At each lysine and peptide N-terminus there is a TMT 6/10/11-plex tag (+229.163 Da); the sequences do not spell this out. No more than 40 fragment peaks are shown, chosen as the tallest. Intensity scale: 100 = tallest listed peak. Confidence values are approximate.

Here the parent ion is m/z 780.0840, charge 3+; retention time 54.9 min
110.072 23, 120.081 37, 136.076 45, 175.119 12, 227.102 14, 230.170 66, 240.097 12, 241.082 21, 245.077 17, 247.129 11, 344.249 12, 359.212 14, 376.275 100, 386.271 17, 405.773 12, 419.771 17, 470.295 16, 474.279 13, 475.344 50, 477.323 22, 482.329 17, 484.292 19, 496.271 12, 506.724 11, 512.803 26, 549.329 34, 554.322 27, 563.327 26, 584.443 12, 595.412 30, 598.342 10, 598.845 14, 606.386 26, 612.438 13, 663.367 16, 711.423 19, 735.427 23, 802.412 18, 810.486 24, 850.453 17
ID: RLLPEEGTAEYDEMVK (prob. 0.99)
Modified residues: only the fixed ones; Elemental formula: C97[13C]8H170N22[15N]2O33S; Calculated mass: 2337.2292 Da; Bond coverage: 13 of 15; Order taken from the database: P4-E5
Peak assignments: 376.275 [y(1)+] | 475.344 [y(2)+] | 606.386 [y(3)+] | 735.427 [y(4)+] | 850.453 [y(5)+] | 386.271 [b(1)+] | 612.438 [b(3)+] | 419.771 [b(5)++] | 484.292 [b(6)++] | 512.803 [b(7)++] | 563.327 [b(8)++] | 598.845 [b(9)++] | 663.367 [b(10)++] | 802.412 [b(12)++] | 359.212 [y(4)-H2O++] | 482.329 [b(2)-NH3+] | 595.412 [b(3)-NH3+] | 554.322 [b(8)-H2O++] | 584.443 [a(3)+] | 227.102 [internal-PE] | 245.077 [internal-DE] | 136.076 [imm Y] | 230.170 [cleaved tag]

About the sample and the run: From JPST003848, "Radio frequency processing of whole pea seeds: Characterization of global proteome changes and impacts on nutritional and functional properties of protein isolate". Organism of origin: Lathyrus oleraceus subsp. oleraceus. Conditions of this sample: material: seed protein isolate. The digestion used trypsin. Tandem mass spectra were obtained on Q Exactive by means of HCD fragmentation.